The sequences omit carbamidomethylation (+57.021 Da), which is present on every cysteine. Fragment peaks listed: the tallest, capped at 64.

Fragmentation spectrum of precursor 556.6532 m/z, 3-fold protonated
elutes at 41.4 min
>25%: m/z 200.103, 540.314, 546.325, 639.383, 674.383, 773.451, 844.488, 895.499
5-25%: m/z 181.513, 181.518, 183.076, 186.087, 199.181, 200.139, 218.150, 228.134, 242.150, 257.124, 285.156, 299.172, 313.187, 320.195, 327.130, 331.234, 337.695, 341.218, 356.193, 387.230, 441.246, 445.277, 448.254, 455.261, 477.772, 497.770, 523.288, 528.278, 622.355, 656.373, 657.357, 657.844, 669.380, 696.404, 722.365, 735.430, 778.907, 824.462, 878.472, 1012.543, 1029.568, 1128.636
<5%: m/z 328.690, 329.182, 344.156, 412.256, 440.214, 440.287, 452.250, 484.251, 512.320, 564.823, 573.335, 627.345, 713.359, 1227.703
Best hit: AQIQVVGQAVQTNLAK, 99%
Modifications: none; Elemental formula: C72H126N22O23; Backbone bonds with an ion: 13 of 15; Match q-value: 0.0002; Organism: Chlamydomonas reinhardtii; Neutral mass: 1666.938 Da
Assigned peaks: b2-NH3 (183.076), GQ internal (186.087), b2 (200.103), y2-H2O (200.139), y2 (218.150), QV internal (228.134), QI internal (242.150), GQA internal (257.124), VGQ internal (285.156), QAV internal (299.172), b3 (313.187), y6-H2O^2 (328.690), y6-NH3^2 (329.182), y3 (331.234), y6^2 (337.695), IQV internal (341.218), QTN internal (344.156), VGQA internal (356.193), y7^2 (387.230), IQVV internal (440.287), b4 (441.246), y4 (445.277), y9-H2O^2 (477.772), a5 (512.320), b5-NH3 (523.288), b5 (540.314), y5 (546.325), y11^2 (564.823), b6-NH3 (622.355), b6 (639.383), y6-H2O (656.373), y6-NH3 (657.357), y13-H2O^2 (669.380), y6 (674.383), b7 (696.404), y7 (773.451), b8 (824.462), y8 (844.488), b9-NH3 (878.472), b9 (895.499), y10-NH3 (1012.543), y10 (1029.568), y11 (1128.636), y12 (1227.703)

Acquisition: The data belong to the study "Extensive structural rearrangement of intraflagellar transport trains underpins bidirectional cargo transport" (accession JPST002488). Species sampled: Chlamydomonas reinhardtii. Deciliated cilia cross-linked in situ with 1 mM DSSO, acetone precipitated, reduced, alkylated, digested with trypsin/LysC, C18 desalted, fractionated by Superdex 30 size exclusion chromatography; Orbitrap Eclipse LC-MS with FAIMS at several compensation voltages. The sample: strain: CC-4422 (dhc1b-3, mt+); genotype: dhc1b-3 temperature-sensitive dynein-2 heavy chain mutant; material: cilia; treatment: 34 °C for 10 hours, in situ DSSO cross-linking; medium: Tris-acetate-phosphate (TAP); extract: DSSO cross-linked peptides, size exclusion chromatography fraction; fraction: SEC C4. The sample was digested using trypsin. Instrument of acquisition: Orbitrap Eclipse.